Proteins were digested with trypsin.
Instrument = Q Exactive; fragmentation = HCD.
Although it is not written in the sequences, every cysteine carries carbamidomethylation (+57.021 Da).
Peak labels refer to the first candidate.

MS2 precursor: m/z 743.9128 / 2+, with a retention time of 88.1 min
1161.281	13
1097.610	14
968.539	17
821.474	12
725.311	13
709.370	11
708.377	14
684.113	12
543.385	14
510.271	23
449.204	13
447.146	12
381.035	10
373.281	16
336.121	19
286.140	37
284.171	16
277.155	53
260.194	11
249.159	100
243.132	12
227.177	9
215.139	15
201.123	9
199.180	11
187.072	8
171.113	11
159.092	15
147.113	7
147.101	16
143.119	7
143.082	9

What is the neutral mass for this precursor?
1485.811 Da, obtained as 2 × (m/z − 1.00728).

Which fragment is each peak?
GL-CO internal 143.119, y1 147.113, GL internal 171.113, LE-CO internal 215.139, LE internal 243.132, a2 249.159, y2 260.194, b2 277.155, DGL internal 286.140, YDG internal 336.121, y3 373.281, YDGL internal 449.204, y5 543.385, y7 821.474, y8 968.539

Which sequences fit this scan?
{"YLLEFYDGLLLK": "99%"}